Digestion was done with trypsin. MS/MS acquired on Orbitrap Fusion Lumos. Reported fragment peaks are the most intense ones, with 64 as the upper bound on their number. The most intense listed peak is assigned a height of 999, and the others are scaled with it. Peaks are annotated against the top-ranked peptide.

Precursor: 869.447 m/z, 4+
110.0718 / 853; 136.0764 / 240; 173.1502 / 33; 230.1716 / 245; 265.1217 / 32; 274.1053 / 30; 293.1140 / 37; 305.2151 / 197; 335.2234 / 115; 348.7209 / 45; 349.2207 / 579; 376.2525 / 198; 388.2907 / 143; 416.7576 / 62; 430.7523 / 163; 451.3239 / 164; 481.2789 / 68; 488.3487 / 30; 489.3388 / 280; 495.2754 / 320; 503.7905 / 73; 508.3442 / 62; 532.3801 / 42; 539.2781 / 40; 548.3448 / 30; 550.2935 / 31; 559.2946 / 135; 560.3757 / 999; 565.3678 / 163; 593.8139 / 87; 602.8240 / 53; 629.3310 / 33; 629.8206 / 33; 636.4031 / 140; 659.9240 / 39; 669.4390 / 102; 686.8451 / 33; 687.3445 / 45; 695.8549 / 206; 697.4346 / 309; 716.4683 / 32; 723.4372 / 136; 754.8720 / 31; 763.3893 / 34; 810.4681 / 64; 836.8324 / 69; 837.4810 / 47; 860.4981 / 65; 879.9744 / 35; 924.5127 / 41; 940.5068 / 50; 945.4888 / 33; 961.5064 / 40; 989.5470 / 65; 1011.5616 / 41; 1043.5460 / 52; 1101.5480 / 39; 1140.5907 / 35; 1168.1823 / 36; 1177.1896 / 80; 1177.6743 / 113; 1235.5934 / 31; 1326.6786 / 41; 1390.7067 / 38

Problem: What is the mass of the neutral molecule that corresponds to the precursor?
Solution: 3473.759 Da = 4 × (m/z − 1.00728).

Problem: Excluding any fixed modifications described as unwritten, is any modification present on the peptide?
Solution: Yes, the peptide has a TMTpro tag on the N-terminus, a TMTpro tag on K13 and a TMTpro tag on K23.

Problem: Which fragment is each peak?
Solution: 110.0718 -> imm. H | 136.0764 -> imm. Y | 265.1217 -> int(YE-CO) | 274.1053 -> int(SAD) | 293.1140 -> int(YE) | 305.2151 -> whole tag | 349.2207 -> b4++ | 376.2525 -> b1+ | 430.7523 -> b5++ | 451.3239 -> y1+ | 489.3388 -> b2+ | 495.2754 -> b6++ | 532.3801 -> a3+ | 548.3448 -> y2-NH3+ | 550.2935 -> b7-H2O++ | 560.3757 -> b3+ | 565.3678 -> y2+ | 593.8139 -> b8-H2O++ | 602.8240 -> b8++ | 629.3310 -> b9-H2O++ | 629.8206 -> b9-NH3++ | 636.4031 -> y3+ | 669.4390 -> a4+ | 686.8451 -> b10-H2O++ | 687.3445 -> b10-NH3++ | 695.8549 -> b10++ | 697.4346 -> b4+ | 723.4372 -> y4+ | 810.4681 -> y5+ | 860.4981 -> b5+ | 879.9744 -> y11++ | 924.5127 -> y6+ | 961.5064 -> y12++ | 989.5470 -> b6+ | 1140.5907 -> y8+ | 1390.7067 -> b10+

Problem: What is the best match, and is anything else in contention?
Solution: [TMTpro]-AIAHYEQSADYYK[TMTpro]GEESNSSANK[TMTpro]
Match probability: 99%

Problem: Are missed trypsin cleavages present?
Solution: 1 left uncut: after K13.